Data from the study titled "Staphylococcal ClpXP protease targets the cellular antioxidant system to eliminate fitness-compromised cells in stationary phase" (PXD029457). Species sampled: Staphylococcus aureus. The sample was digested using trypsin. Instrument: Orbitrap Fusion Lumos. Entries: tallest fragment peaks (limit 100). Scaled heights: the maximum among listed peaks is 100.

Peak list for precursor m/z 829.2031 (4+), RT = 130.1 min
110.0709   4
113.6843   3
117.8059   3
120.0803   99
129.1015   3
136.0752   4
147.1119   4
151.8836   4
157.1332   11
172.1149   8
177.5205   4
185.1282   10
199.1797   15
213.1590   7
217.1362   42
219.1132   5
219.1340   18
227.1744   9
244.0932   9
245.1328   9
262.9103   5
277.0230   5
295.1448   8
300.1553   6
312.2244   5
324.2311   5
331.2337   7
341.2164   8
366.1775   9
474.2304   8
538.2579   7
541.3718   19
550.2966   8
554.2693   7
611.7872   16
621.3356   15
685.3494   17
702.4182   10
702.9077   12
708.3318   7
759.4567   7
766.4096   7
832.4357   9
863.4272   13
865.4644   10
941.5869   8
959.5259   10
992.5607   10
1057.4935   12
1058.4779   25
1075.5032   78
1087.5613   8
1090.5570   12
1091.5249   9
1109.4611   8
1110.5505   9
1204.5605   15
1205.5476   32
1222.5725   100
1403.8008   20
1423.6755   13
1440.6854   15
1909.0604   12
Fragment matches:
120.0803 immonium F
217.1362 a2
1403.8008 y13
541.3718 y5
1090.5570 b10
1909.0604 y17-NH3
865.4644 b8
702.4182 y13++
366.1775 int DLH
245.1328 b2
941.5869 y9
331.2337 y3
300.1553 int ALD
324.2311 int IPI
147.1119 y1
110.0709 immonium H
129.1015 y1-H2O
Peptide candidates:
1) MIALDLHAPQIQGFFDIPIDHLMGVPILAK (good)
Formula: C155H245N37O39S2
Precursor error: +2.0 ppm
Intensity explained: 31%
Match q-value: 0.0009
Protein: Ribose-phosphate pyrophosphokinase (prs, P65236)
Residues: 131-160
Organism: Staphylococcus aureus